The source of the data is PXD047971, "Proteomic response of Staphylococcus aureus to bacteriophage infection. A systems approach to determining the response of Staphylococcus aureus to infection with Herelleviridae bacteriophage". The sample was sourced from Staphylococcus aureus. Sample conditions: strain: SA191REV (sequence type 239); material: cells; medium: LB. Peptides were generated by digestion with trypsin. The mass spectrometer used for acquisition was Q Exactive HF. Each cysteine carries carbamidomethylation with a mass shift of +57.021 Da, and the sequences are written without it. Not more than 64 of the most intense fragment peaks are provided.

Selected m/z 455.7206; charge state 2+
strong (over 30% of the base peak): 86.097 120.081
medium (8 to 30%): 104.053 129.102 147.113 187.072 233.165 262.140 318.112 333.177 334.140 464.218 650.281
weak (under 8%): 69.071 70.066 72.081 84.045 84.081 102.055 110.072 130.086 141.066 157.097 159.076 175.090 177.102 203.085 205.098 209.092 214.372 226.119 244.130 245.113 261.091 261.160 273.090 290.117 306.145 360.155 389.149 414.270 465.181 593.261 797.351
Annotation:
147.113  y1
262.140  y2
333.177  y3
464.218  y4
593.261  y5
650.281  y6
797.351  y7
261.160  b2
129.102  y1-H2O
130.086  y1-NH3
244.130  y2-H2O
245.113  y2-NH3
233.165  a2
159.076  int GE-CO
175.090  int MA-CO
177.102  int FG-CO
187.072  int GE
203.085  int MA
205.098  int FG
261.091  int EM
318.112  int GEM
334.140  int FGE
389.149  int GEMA
465.181  int FGEM
84.045  E-H2O immonium
84.081  K-NH3 immonium
86.097  L/I immonium
102.055  E immonium
104.053  M immonium
120.081  F immonium
Peptide candidates: {"IFGEMADK": 0.99}
Modifications: none
Molecular formula: C40H63N9O13S
Monoisotopic mass: 909.4266 Da
Precursor error: +0.0 ppm
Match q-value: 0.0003